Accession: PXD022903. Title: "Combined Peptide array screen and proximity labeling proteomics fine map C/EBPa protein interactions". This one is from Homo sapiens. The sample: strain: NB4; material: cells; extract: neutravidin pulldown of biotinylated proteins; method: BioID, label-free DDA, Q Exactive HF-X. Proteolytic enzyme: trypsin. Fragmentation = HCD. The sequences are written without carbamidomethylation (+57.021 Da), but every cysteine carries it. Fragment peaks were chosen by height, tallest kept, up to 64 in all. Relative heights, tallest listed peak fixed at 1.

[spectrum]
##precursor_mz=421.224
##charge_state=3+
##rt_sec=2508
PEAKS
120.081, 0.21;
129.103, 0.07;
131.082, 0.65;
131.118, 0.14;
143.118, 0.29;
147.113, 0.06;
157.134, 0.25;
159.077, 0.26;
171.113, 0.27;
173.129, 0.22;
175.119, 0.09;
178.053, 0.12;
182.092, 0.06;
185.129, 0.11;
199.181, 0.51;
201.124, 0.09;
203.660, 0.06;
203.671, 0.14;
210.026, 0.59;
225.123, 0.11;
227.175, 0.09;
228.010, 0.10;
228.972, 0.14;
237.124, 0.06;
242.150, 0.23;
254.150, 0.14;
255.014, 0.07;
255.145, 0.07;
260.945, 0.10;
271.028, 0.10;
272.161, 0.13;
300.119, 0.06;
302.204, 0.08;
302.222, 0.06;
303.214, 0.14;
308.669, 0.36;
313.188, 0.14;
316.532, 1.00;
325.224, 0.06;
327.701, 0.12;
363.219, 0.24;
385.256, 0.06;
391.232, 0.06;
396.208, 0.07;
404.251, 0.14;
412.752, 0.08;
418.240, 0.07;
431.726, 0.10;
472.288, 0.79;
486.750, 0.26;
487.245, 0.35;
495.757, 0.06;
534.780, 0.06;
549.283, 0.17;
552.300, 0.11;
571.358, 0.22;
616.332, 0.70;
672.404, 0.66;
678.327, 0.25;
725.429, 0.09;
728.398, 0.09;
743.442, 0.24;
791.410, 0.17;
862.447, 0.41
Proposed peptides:
1. SALQALEMDRK (confidence 0.99)
Mods: none; Formula: C52H92N16O18S; Monoisotopic mass: 1260.6496 Da; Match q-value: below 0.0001; Protein: Spliceosome associated factor 3, U4/U6 recycling protein (SART3, Q15020); Protein positions: 758-768; Precursor neutral mass: 1260.650 Da; Residues the ladder does not order: S1-A2
Annotation:
- y1-18, 129.103
- a2, 131.082
- y1, 147.113
- b2, 159.077
- b3-18, 254.150
- b3, 272.161
- y2, 303.214
- internal ALQ, 313.188
- y6^2, 396.208
- y3, 418.240
- y7^2, 431.726
- y8-18^2, 486.750
- y8-17^2, 487.245
- y8^2, 495.757
- y4, 549.283
- y9^2, 552.300
- y5, 678.327
- y6, 791.410
- y7, 862.447